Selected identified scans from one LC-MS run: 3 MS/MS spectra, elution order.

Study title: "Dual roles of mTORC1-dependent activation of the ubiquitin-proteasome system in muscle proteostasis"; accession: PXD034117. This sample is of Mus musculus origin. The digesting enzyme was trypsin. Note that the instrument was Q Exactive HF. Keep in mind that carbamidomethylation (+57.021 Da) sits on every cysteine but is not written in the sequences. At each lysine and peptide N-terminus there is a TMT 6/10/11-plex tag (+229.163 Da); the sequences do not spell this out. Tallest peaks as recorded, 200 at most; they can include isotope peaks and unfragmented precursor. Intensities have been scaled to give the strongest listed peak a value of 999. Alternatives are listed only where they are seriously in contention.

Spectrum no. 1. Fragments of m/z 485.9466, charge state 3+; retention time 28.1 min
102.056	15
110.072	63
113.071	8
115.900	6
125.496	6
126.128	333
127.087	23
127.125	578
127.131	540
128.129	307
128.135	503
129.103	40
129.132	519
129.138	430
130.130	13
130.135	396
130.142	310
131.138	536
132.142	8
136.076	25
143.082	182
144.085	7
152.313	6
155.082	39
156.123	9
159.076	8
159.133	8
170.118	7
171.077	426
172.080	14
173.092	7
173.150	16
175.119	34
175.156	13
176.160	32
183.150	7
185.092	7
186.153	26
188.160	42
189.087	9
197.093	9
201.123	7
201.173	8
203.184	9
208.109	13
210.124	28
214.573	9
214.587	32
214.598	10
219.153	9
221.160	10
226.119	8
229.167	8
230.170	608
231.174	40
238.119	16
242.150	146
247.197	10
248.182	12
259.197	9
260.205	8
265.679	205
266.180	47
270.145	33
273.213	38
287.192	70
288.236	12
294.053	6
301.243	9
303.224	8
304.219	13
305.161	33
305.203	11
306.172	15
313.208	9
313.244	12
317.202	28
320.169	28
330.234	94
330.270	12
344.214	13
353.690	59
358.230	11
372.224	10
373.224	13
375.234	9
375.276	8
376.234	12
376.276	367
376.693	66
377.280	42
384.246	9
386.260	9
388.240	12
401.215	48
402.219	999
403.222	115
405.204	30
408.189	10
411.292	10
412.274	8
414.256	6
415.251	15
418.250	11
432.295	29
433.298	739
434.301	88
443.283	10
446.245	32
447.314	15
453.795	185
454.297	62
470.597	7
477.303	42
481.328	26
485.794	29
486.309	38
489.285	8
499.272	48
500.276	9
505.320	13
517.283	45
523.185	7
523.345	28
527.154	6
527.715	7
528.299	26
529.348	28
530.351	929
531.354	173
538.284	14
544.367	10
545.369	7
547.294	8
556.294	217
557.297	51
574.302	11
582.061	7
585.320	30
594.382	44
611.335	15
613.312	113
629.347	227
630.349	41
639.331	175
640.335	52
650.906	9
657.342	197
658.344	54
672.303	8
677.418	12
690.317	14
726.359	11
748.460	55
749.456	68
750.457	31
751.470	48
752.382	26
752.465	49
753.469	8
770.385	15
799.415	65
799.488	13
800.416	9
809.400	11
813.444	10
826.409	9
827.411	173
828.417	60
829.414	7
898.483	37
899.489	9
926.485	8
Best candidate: GDPGTP(ox)GVPGK
ID confidence: 90%
Other possibilities: n/a
Elemental formula: C58[13C]8H108N14[15N]2O20
Monoisotopic mass: 1454.8135 Da
Cleavages seen: 10 of 10
Organism: Mus musculus
Observed mass: 1454.818 Da
Identified fragments: {"126.128": "reporter ion", "127.087": "internal PG-28", "127.125": "reporter ion", "127.131": "reporter ion", "128.129": "reporter ion", "128.135": "reporter ion", "129.132": "reporter ion", "129.138": "reporter ion", "130.130": "reporter ion", "130.135": "reporter ion", "130.142": "reporter ion", "131.138": "reporter ion", "132.142": "reporter ion M+1", "143.082": "internal P(ox)G-28", "144.085": "internal P(ox)G-28 M+1", "155.082": "internal PG", "159.076": "internal GT", "171.077": "internal P(ox)G", "172.080": "internal P(ox)G M+1", "230.170": "tag ion", "231.174": "tag ion M+1", "259.197": "a1", "265.679": "y3^2", "266.180": "y3^2 M+1", "270.145": "internal P(ox)GV", "287.192": "b1", "376.276": "y1", "377.280": "y1 M+1", "402.219": "b2", "403.222": "b2 M+1", "433.298": "y2", "434.301": "y2 M+1", "499.272": "b3", "500.276": "b3 M+1", "528.299": "a4", "530.351": "y3", "531.354": "y3 M+1", "538.284": "b4-18", "556.294": "b4", "557.297": "b4 M+1", "585.320": "y10^2", "629.347": "a5", "630.349": "a5 M+1", "639.331": "b5-18", "640.335": "b5-18 M+1", "657.342": "b5", "658.344": "b5 M+1", "752.382": "b6-18", "770.385": "b6", "799.415": "a7", "799.488": "y6", "800.416": "a7 M+1", "809.400": "b7-18", "827.411": "b7", "828.417": "b7 M+1", "829.414": "b7 M+2", "898.483": "a8", "899.489": "a8 M+1", "926.485": "b8"}

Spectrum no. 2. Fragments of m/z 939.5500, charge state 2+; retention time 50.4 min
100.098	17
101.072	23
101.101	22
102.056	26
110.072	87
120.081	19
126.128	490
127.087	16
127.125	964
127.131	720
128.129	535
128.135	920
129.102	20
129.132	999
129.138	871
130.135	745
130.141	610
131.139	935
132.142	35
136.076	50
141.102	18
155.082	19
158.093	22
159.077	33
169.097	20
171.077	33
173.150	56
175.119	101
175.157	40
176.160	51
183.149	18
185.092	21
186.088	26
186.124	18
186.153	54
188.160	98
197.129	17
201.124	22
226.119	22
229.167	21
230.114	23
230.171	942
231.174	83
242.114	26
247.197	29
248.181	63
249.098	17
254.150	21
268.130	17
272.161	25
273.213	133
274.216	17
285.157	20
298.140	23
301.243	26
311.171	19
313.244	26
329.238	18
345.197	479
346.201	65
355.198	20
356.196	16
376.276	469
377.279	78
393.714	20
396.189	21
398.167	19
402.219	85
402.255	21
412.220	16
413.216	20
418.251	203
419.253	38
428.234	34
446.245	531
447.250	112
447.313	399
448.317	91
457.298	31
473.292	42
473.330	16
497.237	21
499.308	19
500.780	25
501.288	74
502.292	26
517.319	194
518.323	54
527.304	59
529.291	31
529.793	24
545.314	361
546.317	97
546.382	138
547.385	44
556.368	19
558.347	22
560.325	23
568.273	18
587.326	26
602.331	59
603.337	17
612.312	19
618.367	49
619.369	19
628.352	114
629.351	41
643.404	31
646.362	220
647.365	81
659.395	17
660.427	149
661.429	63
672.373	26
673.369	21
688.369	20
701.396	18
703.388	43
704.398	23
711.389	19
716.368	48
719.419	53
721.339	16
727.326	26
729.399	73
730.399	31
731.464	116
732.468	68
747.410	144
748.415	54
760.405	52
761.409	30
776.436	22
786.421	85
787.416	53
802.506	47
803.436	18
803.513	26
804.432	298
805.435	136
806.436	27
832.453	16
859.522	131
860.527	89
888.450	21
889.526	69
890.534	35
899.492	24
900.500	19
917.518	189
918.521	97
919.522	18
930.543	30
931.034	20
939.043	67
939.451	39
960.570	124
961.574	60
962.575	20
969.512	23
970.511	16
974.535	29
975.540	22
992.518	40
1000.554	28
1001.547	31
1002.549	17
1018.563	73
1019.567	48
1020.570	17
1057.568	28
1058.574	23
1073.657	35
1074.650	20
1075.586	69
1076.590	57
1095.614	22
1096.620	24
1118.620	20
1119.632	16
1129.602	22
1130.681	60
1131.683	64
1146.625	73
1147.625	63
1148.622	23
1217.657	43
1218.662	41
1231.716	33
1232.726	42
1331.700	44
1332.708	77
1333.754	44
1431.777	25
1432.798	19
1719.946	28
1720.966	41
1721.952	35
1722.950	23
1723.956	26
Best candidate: DTVTTGLTGAANVAK selected as M+1
ID confidence: 99%
Other possibilities: n/a
Elemental formula: C75[13C]8H143N19[15N]2O27
Monoisotopic mass: 1876.0671 Da
Cleavages seen: 14 of 14
Organism: Mus musculus
Observed mass: 1877.085 Da (M+1 peak)
Identified fragments: {"126.128": "reporter ion", "127.125": "reporter ion", "127.131": "reporter ion", "128.129": "reporter ion", "128.135": "reporter ion", "129.132": "reporter ion", "129.138": "reporter ion", "130.135": "reporter ion", "130.141": "reporter ion", "131.139": "reporter ion", "132.142": "reporter ion M+1", "158.093": "internal AN-28", "159.077": "internal TG", "186.088": "internal AN", "201.124": "internal TV", "230.114": "internal TGA", "230.171": "tag ion", "231.174": "tag ion M+1", "254.150": "internal TGL-18", "272.161": "internal TGL", "285.157": "internal ANV", "345.197": "b1", "346.201": "b1 M+1", "356.196": "internal AANV", "376.276": "y1", "377.279": "y1 M+1", "418.251": "a2", "419.253": "a2 M+1", "428.234": "b2-18", "446.245": "b2", "447.250": "b2 M+1", "447.313": "y2", "448.317": "y2 M+1", "517.319": "a3", "518.323": "a3 M+1", "527.304": "b3-18", "545.314": "b3", "546.317": "b3 M+1", "546.382": "y3", "547.385": "y3 M+1", "618.367": "a4", "619.369": "a4 M+1", "628.352": "b4-18", "629.351": "b4-18 M+1", "643.404": "y4-17", "646.362": "b4", "647.365": "b4 M+1", "660.427": "y4", "661.429": "y4 M+1", "719.419": "a5", "729.399": "b5-18", "730.399": "b5-18 M+1", "731.464": "y5", "732.468": "y5 M+1", "747.410": "b5", "748.415": "b5 M+1", "776.436": "a6", "786.421": "b6-18", "802.506": "y6", "803.513": "y6 M+1", "804.432": "b6", "805.435": "b6 M+1", "806.436": "b6 M+2", "859.522": "y7", "860.527": "y7 M+1", "889.526": "a7", "890.534": "a7 M+1", "917.518": "b7", "918.521": "b7 M+1", "919.522": "b7 M+2", "939.043": "precursor^2", "960.570": "y8", "961.574": "y8 M+1", "962.575": "y8 M+2", "1000.554": "b8-18", "1018.563": "b8", "1019.567": "b8 M+1", "1020.570": "b8 M+2", "1057.568": "b9-18", "1058.574": "b9-18 M+1", "1073.657": "y9", "1075.586": "b9", "1076.590": "b9 M+1", "1130.681": "y10", "1131.683": "y10 M+1", "1146.625": "b10", "1147.625": "b10 M+1", "1148.622": "b10 M+2", "1217.657": "b11", "1218.662": "b11 M+1", "1231.716": "y11", "1232.726": "y11 M+1", "1331.700": "b12", "1332.708": "b12 M+1"}

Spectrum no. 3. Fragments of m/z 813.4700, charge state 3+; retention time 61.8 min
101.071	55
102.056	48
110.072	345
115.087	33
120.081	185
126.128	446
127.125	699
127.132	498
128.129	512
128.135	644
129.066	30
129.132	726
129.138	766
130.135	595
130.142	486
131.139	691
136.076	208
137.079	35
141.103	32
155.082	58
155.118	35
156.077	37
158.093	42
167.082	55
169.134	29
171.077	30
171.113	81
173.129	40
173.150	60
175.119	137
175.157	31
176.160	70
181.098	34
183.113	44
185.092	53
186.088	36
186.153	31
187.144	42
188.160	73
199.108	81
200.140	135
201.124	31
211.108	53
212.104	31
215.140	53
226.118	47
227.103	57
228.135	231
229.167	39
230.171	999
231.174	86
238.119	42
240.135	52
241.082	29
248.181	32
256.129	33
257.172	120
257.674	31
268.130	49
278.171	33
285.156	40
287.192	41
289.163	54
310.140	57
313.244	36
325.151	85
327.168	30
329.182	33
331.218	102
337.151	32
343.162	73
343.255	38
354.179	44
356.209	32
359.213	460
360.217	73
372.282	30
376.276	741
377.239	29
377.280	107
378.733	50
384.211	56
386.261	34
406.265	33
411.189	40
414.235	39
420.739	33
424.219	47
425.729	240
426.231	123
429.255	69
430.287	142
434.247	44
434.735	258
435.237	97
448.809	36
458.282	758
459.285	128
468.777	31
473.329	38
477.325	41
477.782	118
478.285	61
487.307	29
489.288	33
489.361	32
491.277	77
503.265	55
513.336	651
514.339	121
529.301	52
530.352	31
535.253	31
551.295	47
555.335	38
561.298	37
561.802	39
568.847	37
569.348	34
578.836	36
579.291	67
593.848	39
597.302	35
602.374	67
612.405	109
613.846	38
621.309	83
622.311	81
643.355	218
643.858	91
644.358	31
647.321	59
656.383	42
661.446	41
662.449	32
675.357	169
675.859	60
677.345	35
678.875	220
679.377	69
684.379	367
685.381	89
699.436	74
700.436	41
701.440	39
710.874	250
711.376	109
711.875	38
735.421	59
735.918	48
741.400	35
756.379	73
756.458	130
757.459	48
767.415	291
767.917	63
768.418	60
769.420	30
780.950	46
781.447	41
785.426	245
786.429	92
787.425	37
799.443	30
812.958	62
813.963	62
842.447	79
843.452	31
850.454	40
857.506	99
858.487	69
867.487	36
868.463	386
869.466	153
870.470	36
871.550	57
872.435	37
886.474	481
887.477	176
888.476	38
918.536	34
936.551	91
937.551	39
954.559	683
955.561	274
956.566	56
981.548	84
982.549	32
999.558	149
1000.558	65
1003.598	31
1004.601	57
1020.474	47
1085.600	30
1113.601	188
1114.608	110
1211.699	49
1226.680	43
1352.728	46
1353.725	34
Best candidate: EVPETTINLGSIPTGSVHK selected as M+1
ID confidence: 99%
Other possibilities: n/a
Elemental formula: C102[13C]8H183N25[15N]2O34
Monoisotopic mass: 2436.3630 Da
Cleavages seen: 16 of 18
Organism: Mus musculus
Observed mass: 2437.388 Da (M+1 peak)
Identified fragments: {"102.056": "imm(E)", "110.072": "imm(H)", "126.128": "reporter ion", "127.125": "reporter ion", "127.132": "reporter ion", "128.129": "reporter ion", "128.135": "reporter ion", "129.132": "reporter ion", "129.138": "reporter ion", "130.135": "reporter ion", "130.142": "reporter ion", "131.139": "reporter ion", "171.113": "internal LG", "173.129": "internal SI-28", "181.098": "internal PT-18", "183.113": "internal SI-18", "187.144": "internal TI-28", "199.108": "internal PT", "200.140": "internal IN-28", "201.124": "internal SI", "215.140": "internal TI", "227.103": "internal PE", "228.135": "internal IN", "230.171": "tag ion", "231.174": "tag ion M+1", "238.119": "internal PTG-18", "256.129": "internal PTG", "257.172": "y2^2", "257.674": "y2^2 M+1", "285.156": "internal NLG", "329.182": "internal TIN", "331.218": "a1", "343.162": "internal PTGS", "359.213": "b1", "360.217": "b1 M+1", "376.276": "y1", "377.280": "y1 M+1", "378.733": "y5^2", "420.739": "y6-17^2", "429.255": "y6^2", "430.287": "a2", "458.282": "b2", "459.285": "b2 M+1", "468.777": "y7-18^2", "477.782": "y7^2", "478.285": "y7^2 M+1", "513.336": "y2", "514.339": "y2 M+1", "555.335": "b3", "579.291": "internal PTGSVH", "612.405": "y3", "656.383": "a4", "684.379": "b4", "685.381": "b4 M+1", "699.436": "y4", "700.436": "y4 M+1", "756.458": "y5", "757.459": "y5 M+1", "767.415": "b5-18", "768.418": "b5-18 M+1", "769.420": "b5-18 M+2", "785.426": "b5", "786.429": "b5 M+1", "857.506": "y6", "868.463": "b6-18", "869.466": "b6-18 M+1", "870.470": "b6-18 M+2", "886.474": "b6", "887.477": "b6 M+1", "888.476": "b6 M+2", "936.551": "y7-18", "937.551": "y7-18 M+1", "954.559": "y7", "955.561": "y7 M+1", "956.566": "y7 M+2", "981.548": "b7-18", "982.549": "b7-18 M+1", "999.558": "b7", "1000.558": "b7 M+1", "1085.600": "a8", "1113.601": "b8", "1114.608": "b8 M+1", "1211.699": "y10", "1226.680": "b9", "1352.728": "b11-18", "1353.725": "b11-18 M+1"}